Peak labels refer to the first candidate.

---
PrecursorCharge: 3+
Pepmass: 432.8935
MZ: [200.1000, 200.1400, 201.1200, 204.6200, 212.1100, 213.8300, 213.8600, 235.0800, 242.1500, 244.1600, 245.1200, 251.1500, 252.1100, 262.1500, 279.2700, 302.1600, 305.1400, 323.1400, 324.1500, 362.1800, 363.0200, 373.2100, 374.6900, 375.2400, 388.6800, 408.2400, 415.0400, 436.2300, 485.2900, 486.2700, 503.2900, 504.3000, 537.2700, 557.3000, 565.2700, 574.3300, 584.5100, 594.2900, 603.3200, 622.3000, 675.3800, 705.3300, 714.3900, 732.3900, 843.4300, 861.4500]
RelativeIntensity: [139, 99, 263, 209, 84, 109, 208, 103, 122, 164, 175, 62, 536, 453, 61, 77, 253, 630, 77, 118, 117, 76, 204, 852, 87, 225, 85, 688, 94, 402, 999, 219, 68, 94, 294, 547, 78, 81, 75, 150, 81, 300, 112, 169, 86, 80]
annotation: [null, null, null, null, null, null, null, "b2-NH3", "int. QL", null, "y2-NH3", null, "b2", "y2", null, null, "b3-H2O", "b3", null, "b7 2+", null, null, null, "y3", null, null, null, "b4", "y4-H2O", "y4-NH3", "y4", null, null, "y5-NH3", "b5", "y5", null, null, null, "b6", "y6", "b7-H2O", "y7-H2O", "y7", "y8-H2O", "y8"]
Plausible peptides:
#1 HNAIEGTAQLSR [99%]
Mods: none
Theoretical neutral mass: 1295.6582 Da
Error: +0.4 ppm
Cleavages seen: 9 of 11
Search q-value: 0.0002
Taxon: Rattus norvegicus
Observed mass: 1295.659 Da

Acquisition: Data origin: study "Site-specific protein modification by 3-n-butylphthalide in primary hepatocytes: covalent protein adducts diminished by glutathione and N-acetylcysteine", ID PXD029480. Origin (species): Rattus norvegicus. Proteins were cut into peptides with trypsin. Which instrument? Q Exactive HF-X.